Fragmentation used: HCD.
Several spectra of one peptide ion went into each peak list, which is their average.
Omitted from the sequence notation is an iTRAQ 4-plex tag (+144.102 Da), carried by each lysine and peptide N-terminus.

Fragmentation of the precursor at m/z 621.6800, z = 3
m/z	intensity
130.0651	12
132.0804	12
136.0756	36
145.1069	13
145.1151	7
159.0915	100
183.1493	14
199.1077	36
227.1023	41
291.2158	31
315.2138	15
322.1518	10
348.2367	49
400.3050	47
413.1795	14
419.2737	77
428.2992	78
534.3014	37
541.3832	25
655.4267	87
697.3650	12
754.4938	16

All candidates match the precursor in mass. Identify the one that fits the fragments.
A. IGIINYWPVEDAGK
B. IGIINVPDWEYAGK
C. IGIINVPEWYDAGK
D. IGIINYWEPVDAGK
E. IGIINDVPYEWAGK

Chosen: C (IGIINVPEWYDAGK).

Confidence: very high, 99%
Marked peaks: 136.08 Imm-Y | 145.11 cleaved tag | 159.09 Imm-W | 199.11 internal PE-CO | 227.10 internal PE | 291.22 y1 | 315.21 b2 | 348.24 y2 | 400.31 a3 | 413.18 internal PEW | 419.27 y3 | 428.30 b3 | 534.30 y4 | 541.38 b4 | 655.43 b5 | 697.37 y5 | 754.49 b6